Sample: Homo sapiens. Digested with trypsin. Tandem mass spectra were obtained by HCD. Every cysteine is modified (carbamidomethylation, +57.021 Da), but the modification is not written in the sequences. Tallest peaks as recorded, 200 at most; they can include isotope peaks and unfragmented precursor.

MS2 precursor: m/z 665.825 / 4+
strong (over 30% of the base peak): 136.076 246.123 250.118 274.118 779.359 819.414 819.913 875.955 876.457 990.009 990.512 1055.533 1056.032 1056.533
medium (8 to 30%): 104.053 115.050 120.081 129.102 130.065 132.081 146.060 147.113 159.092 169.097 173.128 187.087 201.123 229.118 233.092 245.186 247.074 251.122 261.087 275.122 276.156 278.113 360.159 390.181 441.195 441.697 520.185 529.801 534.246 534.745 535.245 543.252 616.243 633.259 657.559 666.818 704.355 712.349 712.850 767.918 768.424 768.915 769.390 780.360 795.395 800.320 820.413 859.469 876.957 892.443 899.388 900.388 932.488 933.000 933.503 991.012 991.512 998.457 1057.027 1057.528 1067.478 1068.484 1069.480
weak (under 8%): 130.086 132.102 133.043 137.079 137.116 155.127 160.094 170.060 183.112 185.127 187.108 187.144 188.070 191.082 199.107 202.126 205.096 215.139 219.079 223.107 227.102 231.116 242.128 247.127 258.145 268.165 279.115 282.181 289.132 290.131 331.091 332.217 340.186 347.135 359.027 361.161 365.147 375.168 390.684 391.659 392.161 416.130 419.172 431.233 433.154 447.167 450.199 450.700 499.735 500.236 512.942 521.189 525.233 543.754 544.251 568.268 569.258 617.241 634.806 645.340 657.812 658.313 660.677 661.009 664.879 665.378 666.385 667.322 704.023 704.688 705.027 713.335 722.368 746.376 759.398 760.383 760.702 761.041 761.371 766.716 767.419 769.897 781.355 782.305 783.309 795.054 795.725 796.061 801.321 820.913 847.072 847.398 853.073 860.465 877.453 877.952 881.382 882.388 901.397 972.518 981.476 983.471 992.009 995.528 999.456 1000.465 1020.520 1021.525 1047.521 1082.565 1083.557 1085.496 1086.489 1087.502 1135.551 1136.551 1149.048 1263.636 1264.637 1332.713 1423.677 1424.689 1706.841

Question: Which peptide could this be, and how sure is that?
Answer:
- NYSWMDIITICKDKLPNYEEK (prob. 99%)

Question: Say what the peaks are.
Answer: 104.05 (imm. M), 129.10 (y1-H2O), 130.09 (y1-NH3), 133.04 (imm. C(cam)), 136.08 (imm. Y), 137.08 (imm. Y iso1), 147.11 (y1), 159.09 (imm. W), 160.09 (imm. W iso1), 187.14 (internal IT-CO), 201.12 (internal DI-CO), 202.13 (internal DI-CO iso1), 215.14 (internal IT), 219.08 (internal MD-CO), 229.12 (internal DI), 246.12 (internal SW-CO), 247.07 (internal MD), 247.13 (internal SW-CO iso1), 250.12 (a2), 251.12 (a2 iso1), 258.15 (y2-H2O), 261.09 (b2-NH3), 274.12 (internal SW), 275.12 (internal SW iso1), 276.16 (y2), 278.11 (b2), 279.12 (b2 iso1), 289.13 (internal CK), 347.14 (b3-H2O), 360.16 (internal MDI), 361.16 (internal MDI iso1), 365.15 (b3), 375.17 (internal TIC), 390.18 (y6²⁺), 390.68 (y6²⁺ iso1), 433.15 (internal WMD), 520.19 (internal SWMD), 521.19 (internal SWMD iso1), 568.27 (y4), 704.02 (y17³⁺), 712.35 (y11²⁺), 712.85 (y11²⁺ iso1), 760.38 (y12-NH3²⁺), 779.36 (y6), 780.36 (y6 iso1), 795.05 (y19³⁺), 795.40 (y19³⁺ iso1), 795.73 (y19³⁺ iso2), 796.06 (y19³⁺ iso3), 819.41 (y13²⁺), 819.91 (y13²⁺ iso1), 820.41 (y13²⁺ iso2), 820.91 (y13²⁺ iso3), 875.96 (y14²⁺), 876.46 (y14²⁺ iso1), 876.96 (y14²⁺ iso2), 877.45 (y14²⁺ iso3), 892.44 (y7), 932.49 (y15²⁺), 981.48 (b16-NH3²⁺), 1055.53 (y17²⁺), 1056.03 (y17²⁺ iso1), 1056.53 (y17²⁺ iso2), 1057.03 (y17²⁺ iso3), 1135.55 (y9), 1136.55 (y9 iso1), 1423.68 (y11), 1424.69 (y11 iso1)

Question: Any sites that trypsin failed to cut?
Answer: missed=2; after K12 and K14.

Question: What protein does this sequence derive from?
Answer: Acireductone dioxygenase (ADI1, Q9BV57), residues 60 to 80.